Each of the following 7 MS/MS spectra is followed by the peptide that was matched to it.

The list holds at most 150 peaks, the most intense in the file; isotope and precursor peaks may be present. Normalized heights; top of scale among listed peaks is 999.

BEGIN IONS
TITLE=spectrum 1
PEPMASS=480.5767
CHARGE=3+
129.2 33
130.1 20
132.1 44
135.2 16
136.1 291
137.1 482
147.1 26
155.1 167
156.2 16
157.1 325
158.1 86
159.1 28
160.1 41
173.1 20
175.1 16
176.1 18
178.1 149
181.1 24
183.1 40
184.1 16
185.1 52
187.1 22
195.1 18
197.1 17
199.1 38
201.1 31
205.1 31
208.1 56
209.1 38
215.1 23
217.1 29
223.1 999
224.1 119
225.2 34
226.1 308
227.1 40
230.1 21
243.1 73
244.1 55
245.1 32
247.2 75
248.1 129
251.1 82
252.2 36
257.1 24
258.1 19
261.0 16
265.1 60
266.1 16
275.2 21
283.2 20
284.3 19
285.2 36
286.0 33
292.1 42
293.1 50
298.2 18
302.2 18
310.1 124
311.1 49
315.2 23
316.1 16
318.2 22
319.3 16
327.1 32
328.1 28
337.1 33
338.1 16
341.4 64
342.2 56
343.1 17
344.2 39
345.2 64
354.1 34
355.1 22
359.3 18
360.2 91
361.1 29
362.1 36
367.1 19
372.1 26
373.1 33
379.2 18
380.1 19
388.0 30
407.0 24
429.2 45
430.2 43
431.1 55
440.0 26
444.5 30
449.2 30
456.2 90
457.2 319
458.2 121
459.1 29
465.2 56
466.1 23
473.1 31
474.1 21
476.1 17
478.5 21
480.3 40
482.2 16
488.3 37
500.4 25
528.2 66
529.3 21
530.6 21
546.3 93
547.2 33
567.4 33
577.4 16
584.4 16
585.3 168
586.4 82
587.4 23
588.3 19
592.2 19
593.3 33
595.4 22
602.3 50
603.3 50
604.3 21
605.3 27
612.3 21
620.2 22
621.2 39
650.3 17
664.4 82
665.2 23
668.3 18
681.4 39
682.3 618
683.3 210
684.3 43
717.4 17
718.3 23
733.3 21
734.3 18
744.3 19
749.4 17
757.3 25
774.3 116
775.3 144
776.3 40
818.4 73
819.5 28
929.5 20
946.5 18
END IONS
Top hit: SYENQK(+8)PPFDAK(+8) (near certain)
Molecular formula: C52[13C]12H94N12[15N]4O21; Theoretical neutral mass: 1438.7063 Da; Precursor error: +1.3 ppm
Ions assigned: y1 155.1, y2 226.1, y4 488.3, y5 585.3, y6 682.3, y7 818.4, b2 251.1, y1-H2O 137.1, y6-H2O 664.4, b3-H2O 362.1, a2 223.1, imm Y 136.1, y5 iso1 586.4, y6-H2O iso1 665.2, y6 iso1 683.3, y7 iso1 819.5

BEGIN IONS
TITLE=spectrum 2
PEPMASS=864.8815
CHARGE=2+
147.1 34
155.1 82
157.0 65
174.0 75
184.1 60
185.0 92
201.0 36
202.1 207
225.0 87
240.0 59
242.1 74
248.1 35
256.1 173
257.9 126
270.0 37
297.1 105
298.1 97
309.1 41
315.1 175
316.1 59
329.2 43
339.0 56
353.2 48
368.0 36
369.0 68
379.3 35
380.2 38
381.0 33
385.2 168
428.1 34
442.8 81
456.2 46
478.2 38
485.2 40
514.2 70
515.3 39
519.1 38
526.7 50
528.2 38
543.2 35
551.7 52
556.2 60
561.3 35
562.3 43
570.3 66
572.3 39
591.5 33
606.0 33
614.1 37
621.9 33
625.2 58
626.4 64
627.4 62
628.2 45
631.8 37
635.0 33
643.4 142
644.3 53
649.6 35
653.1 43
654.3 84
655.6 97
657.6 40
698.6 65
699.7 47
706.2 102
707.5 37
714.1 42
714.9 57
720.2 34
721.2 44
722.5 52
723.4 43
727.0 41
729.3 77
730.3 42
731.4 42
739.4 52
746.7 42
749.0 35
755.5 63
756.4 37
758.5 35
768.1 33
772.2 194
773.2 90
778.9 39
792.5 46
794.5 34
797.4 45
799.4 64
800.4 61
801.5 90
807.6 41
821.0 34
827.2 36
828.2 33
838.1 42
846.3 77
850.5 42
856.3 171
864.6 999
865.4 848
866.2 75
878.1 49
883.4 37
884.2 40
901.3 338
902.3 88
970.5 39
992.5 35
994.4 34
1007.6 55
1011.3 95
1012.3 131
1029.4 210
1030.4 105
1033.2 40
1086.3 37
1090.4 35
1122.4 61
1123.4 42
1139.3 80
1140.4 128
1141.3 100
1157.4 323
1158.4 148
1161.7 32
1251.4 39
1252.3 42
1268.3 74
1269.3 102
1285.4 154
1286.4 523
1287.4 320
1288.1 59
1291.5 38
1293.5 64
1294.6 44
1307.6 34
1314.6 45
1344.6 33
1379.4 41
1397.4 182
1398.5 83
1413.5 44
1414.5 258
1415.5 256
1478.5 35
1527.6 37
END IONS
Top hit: NSLQEQQEEEEEAR(+10) (near certain)
Molecular formula: C61[13C]6H107N17[15N]4O32; Theoretical neutral mass: 1727.7474 Da; Precursor error: +0.6 ppm
Ions assigned: y1 185.0, y2 256.1, y3 385.2, y4 514.2, y6 772.2, y7 901.3, y8 1029.4, y9 1157.4, y10 1286.4, y11 1414.5, b2 202.1, b3 315.1, b5 572.3, b9 1086.3, b11 1344.6, y3-NH3 368.0, y5-H2O 625.2, y7-H2O 883.4, y7-NH3 884.2, y8-NH3 1012.3, y9-NH3 1140.4, b2-H2O 184.1, b3-H2O 297.1, a2 174.0, y6 iso1 773.2, y7 iso1 902.3, y8 iso1 1030.4, y9-NH3 iso1 1141.3, y9 iso1 1158.4, y10 iso1 1287.4, y11 iso1 1415.5

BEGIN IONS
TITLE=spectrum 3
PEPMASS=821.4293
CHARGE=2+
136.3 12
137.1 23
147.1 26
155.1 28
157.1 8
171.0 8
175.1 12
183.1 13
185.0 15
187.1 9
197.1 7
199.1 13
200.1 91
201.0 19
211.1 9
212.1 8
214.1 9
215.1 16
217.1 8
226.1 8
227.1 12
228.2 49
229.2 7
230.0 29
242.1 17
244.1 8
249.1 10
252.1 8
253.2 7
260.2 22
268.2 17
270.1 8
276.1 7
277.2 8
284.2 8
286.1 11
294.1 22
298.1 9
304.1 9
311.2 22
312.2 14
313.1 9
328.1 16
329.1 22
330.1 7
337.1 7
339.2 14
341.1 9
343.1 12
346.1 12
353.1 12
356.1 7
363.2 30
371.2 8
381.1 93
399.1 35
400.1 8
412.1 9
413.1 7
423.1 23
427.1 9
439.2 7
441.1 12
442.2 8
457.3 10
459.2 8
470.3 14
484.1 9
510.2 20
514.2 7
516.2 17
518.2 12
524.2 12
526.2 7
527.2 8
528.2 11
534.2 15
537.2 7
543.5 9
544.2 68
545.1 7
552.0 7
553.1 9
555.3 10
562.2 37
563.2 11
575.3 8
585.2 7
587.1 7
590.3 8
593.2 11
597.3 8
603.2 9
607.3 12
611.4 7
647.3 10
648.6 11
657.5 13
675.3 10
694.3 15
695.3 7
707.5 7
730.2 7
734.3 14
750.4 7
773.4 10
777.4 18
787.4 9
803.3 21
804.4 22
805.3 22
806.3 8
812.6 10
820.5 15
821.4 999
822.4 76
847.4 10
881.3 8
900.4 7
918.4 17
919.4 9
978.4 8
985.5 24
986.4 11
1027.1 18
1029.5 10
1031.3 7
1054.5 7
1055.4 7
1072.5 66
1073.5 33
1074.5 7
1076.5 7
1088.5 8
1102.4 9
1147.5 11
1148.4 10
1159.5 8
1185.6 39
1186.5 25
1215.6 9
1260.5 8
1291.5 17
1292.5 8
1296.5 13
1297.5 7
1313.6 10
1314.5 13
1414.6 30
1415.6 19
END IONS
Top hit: NITQLSYQSHMALK(+8) (near certain)
Molecular formula: C65[13C]6H116N18[15N]2O22S; Theoretical neutral mass: 1640.8436 Da; Precursor error: +0.3 ppm
Ions assigned: y1 155.1, y2 268.2, y3 339.2, y4 470.3, y5 607.3, y6 694.3, y8 985.5, y9 1072.5, y9++ 537.2, y10 1185.6, y11 1313.6, y12 1414.6, b2 228.2, b3 329.1, b4 457.3, y1-H2O 137.1, y5-NH3 590.3, y7-H2O 804.4, y9-H2O 1054.5, b2-NH3 211.1, b3-H2O 311.2, b4-H2O 439.2, b7-NH3 803.3, a2 200.1, precursor-H2O++ 812.6, y6 iso1 695.3, y8 iso1 986.4, y9 iso1 1073.5, y10 iso1 1186.5, y12 iso1 1415.6

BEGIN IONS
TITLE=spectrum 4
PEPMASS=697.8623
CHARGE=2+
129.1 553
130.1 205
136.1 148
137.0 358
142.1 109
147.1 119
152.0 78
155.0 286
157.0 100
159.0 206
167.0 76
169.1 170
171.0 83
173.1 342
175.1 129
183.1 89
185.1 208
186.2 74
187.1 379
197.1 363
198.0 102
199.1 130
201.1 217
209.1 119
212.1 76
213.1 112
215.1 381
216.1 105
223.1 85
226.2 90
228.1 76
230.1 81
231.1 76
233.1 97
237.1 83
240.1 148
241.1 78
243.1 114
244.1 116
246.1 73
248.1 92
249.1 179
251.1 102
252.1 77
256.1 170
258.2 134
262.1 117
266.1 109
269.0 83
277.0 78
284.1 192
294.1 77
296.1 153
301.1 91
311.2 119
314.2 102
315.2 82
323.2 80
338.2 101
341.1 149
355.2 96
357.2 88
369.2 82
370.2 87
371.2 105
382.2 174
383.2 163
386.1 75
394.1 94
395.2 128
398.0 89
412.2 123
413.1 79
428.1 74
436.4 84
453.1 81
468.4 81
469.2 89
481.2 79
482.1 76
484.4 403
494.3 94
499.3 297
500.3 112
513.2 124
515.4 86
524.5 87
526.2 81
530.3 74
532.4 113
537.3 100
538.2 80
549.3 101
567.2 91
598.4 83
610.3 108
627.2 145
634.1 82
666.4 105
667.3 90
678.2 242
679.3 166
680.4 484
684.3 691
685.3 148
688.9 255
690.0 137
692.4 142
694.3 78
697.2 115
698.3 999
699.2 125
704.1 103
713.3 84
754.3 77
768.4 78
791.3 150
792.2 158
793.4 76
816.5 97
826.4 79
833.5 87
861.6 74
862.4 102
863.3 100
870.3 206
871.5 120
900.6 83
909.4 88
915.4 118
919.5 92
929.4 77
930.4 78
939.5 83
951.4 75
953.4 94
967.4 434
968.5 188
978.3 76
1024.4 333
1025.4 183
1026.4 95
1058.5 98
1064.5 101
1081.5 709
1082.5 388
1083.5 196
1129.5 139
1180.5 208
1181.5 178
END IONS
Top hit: LTVGGPWGQSQEK(+8) (near certain)
Molecular formula: C55[13C]6H95N15[15N]2O20; Theoretical neutral mass: 1393.7081 Da; Precursor error: +1.4 ppm
Ions assigned: y1 155.0, y2 284.1, y3 412.2, y4 499.3, y5 627.2, y6 684.3, y7 870.3, y8 967.4, y8++ 484.4, y9 1024.4, y10 1081.5, y11 1180.5, b2 215.1, b3 314.2, b4 371.2, b5 428.1, b8 768.4, y1-H2O 137.0, y2-H2O 266.1, y4-H2O 481.2, y5-NH3 610.3, b2-H2O 197.1, b3-H2O 296.1, a2 187.1, precursor-H2O++ 688.9, imm W 159.0, y4 iso1 500.3, y6 iso1 685.3, y7 iso1 871.5, y8 iso1 968.5, y9 iso1 1025.4, y10 iso1 1082.5, y11 iso1 1181.5

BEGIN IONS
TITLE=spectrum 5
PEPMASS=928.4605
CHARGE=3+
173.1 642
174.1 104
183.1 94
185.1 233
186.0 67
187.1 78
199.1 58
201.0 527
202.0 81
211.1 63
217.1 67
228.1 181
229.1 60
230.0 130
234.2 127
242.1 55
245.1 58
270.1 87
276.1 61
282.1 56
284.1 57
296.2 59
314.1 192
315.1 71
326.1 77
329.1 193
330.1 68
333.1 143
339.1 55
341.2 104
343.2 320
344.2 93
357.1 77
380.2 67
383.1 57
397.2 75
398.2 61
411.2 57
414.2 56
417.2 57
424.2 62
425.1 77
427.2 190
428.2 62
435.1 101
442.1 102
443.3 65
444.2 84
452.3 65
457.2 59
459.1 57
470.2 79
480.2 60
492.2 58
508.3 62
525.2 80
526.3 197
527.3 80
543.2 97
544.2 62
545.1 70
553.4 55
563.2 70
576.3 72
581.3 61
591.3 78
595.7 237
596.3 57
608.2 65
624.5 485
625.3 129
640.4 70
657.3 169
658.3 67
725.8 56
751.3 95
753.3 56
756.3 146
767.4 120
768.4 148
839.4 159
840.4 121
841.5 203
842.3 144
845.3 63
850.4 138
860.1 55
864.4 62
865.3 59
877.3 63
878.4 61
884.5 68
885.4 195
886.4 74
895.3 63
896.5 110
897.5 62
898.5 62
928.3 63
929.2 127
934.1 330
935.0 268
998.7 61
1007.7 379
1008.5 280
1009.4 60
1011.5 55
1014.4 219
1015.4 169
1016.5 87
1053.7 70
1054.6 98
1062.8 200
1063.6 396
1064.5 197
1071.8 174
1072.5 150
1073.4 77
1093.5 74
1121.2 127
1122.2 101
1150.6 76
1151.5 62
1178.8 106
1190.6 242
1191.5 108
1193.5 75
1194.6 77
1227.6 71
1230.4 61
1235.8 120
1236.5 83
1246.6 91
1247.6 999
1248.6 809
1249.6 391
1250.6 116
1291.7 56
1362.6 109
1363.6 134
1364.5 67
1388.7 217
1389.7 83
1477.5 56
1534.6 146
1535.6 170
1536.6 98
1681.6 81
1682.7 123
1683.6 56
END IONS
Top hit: SLLNDVQFGQFGDDPK(+8)EEVMVLER(+10) (near certain)
Molecular formula: C109[13C]12H189N25[15N]6O41S; Theoretical neutral mass: 2782.3603 Da; Precursor error: -0.2 ppm
Ions assigned: y1 185.1, y3 427.2, y4 526.3, y5 657.3, y5++ 329.1, y6 756.3, y7 885.4, y8 1014.4, y9 1150.6, y10 1247.6, y10++ 624.5, y11 1362.6, y13 1534.6, y14++ 841.5, y16++ 934.1, y17++ 1007.7, y18++ 1071.8, y19++ 1121.2, y20++ 1178.8, b2 201.0, b5 543.2, y15-H2O++ 896.5, b2-H2O 183.1, b4-NH3 411.2, b5-H2O 525.2, b7-NH3 753.3, a2 173.1, y2 or b3 314.1, b22++ or y21++ 1235.8, y4 iso1 527.3, y5 iso1 658.3, y7 iso1 886.4, y8 iso1 1015.4, y9 iso1 1151.5, y10 iso1 1248.6, y13 iso1 1535.6

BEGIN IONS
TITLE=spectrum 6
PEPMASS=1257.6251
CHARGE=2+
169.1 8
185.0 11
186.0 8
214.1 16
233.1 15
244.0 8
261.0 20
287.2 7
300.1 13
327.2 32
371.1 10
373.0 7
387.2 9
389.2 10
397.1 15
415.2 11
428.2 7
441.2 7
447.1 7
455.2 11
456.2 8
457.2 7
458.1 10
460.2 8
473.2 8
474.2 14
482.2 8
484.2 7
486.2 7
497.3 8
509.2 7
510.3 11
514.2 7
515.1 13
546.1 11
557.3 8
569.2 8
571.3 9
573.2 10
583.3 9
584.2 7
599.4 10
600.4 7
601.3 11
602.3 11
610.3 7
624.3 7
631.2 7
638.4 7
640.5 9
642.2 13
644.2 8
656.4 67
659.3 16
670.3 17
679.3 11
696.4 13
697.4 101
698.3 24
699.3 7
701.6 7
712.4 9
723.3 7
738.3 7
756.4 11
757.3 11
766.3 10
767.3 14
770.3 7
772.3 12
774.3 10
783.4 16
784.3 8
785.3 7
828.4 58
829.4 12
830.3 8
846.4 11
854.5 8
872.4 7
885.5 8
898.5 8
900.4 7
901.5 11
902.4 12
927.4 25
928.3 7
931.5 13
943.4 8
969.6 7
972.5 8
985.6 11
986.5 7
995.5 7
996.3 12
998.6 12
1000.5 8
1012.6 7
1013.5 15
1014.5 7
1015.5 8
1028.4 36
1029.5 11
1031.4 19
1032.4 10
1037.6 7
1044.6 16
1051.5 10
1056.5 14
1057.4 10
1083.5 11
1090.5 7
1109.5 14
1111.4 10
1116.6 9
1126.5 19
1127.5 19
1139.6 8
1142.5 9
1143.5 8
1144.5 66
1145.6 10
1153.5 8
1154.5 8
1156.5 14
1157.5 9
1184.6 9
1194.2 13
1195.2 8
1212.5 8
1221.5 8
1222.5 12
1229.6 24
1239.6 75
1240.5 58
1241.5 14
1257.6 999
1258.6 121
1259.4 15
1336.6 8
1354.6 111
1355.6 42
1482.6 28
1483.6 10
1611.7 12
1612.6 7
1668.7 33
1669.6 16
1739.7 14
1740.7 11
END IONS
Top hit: FIIGESQAGEQPTQTVMPGQVMR(+10) (near certain)
Molecular formula: C101[13C]6H174N26[15N]4O35S2; Theoretical neutral mass: 2513.2282 Da; Precursor error: +3.0 ppm
Ions assigned: y1 185.0, y3 415.2, y6 697.4, y7 828.4, y8 927.4, y9 1028.4, y10 1156.5, y12 1354.6, y13 1482.6, y14 1611.7, y16 1739.7, y21++ 1127.5, b2 261.0, b8 846.4, b10 1032.4, y3-H2O 397.1, y5-NH3 583.3, y6-H2O 679.3, y10-NH3 1139.6, y12-H2O 1336.6, b7-H2O 757.3, b9-H2O 885.5, b10-NH3 1015.5, b11-H2O 1142.5, b12-H2O 1239.6, a2 233.1, a12 1229.6, y6 iso1 698.3, y8 iso1 928.3, y9 iso1 1029.5, y10 iso1 1157.5, y12 iso1 1355.6, y13 iso1 1483.6, y14 iso1 1612.6, y16 iso1 1740.7

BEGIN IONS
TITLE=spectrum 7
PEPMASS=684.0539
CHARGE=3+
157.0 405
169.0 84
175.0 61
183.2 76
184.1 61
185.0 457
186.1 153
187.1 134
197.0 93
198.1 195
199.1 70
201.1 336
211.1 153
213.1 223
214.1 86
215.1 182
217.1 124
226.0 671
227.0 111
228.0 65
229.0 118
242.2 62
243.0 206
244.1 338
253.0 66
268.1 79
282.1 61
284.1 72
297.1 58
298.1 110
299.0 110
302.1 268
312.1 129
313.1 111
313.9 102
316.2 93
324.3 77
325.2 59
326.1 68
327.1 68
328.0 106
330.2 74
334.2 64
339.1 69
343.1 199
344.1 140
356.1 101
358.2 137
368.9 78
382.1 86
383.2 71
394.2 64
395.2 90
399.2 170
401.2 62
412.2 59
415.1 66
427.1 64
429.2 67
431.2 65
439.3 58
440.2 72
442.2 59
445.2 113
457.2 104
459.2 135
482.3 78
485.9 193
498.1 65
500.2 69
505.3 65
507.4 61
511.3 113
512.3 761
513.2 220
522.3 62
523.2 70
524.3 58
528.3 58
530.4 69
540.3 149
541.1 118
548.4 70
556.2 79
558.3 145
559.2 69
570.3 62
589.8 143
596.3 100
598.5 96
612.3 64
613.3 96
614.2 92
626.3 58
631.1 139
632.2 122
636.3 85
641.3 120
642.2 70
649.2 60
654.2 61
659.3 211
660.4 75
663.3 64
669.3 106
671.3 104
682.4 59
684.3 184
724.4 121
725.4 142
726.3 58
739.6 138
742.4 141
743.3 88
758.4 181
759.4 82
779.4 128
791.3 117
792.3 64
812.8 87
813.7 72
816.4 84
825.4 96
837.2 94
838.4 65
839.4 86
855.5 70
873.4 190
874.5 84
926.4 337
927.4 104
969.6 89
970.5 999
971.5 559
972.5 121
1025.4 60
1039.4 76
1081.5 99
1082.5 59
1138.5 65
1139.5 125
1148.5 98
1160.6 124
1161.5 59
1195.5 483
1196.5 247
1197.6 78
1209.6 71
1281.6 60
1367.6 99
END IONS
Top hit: ALLTTNQLPQPDVFPLFK(+8) (near certain)
Molecular formula: C91[13C]6H152N20[15N]2O26; Theoretical neutral mass: 2049.1390 Da; Precursor error: +0.4 ppm
Ions assigned: y2 302.1, y3 415.1, y4 512.3, y5 659.3, y5++ 330.2, y6 758.4, y7 873.4, y8 970.5, y8++ 485.9, y10 1195.5, y10++ 598.5, b2 185.0, b3 298.1, b4 399.2, b5 500.2, b7 742.4, y2-H2O 284.1, y5-H2O 641.3, y9-NH3 1081.5, b5-H2O 482.3, b6-H2O 596.3, a2 157.0, y4 iso1 513.2, y5 iso1 660.4, b7 iso1 743.3, y6 iso1 759.4, y7 iso1 874.5, y8 iso1 971.5, y9-NH3 iso1 1082.5, y10 iso1 1196.5

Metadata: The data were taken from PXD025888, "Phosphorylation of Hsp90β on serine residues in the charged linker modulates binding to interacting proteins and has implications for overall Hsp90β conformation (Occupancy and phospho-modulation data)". The sample originates from Homo sapiens. MS used: Orbitrap Fusion. Fragments were measured at unit resolution, so match them within 0.5 m/z.